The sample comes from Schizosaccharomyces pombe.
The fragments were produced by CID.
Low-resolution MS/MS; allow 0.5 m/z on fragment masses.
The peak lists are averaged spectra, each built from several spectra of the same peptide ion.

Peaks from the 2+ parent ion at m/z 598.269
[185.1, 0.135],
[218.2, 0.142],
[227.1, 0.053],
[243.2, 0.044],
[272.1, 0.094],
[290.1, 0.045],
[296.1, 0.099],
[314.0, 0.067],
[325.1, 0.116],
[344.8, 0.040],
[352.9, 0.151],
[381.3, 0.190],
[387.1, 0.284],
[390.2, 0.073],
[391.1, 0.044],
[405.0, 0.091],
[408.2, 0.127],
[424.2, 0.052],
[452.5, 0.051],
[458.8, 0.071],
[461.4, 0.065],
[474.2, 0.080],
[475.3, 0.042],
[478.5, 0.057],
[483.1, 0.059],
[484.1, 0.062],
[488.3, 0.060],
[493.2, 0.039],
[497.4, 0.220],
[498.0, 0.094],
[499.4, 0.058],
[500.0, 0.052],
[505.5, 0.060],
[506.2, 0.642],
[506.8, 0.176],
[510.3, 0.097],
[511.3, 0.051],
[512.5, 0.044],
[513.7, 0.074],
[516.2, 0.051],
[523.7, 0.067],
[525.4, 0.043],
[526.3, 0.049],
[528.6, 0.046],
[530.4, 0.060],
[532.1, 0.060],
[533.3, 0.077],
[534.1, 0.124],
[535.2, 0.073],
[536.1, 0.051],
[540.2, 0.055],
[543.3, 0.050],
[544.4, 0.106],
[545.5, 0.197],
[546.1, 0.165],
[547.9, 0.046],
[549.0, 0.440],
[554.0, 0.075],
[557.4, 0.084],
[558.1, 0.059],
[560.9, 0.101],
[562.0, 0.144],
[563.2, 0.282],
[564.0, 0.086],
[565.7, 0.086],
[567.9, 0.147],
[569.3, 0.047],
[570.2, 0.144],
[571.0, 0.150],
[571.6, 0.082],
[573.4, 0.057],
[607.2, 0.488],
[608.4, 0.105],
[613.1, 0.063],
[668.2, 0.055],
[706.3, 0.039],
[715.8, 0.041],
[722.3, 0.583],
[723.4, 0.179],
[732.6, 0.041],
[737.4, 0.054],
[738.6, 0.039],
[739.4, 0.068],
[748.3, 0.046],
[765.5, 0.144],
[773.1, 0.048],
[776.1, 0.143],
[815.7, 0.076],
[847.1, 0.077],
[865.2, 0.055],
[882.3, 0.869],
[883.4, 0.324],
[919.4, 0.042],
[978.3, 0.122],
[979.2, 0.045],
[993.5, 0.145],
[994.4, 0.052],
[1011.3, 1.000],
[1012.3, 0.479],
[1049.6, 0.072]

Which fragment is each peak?
218.2 = y2 +AK; 381.3 = y3 +Y; 510.3 = y4 +E; 607.2 = y5 +P; 722.3 = y6 +D; 882.3 = y7 +C[+57.0215]; 1011.3 = y8 +E; 506.2 = y8^2+; 185.1 = b2 +AI; 314.0 = b3 +E; 474.2 = b4 +C[+57.0215]; 978.3 = b8; 493.2 = y4-NH3; 296.1 = b3-H2O; 668.2 = b6-H2O; 723.4 = y6 M+1; 883.4 = y7 M+1; 979.2 = b8 M+1; 1012.3 = y8 M+1

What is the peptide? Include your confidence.
1. AIEC[+57.0215]DPEYAK | near certain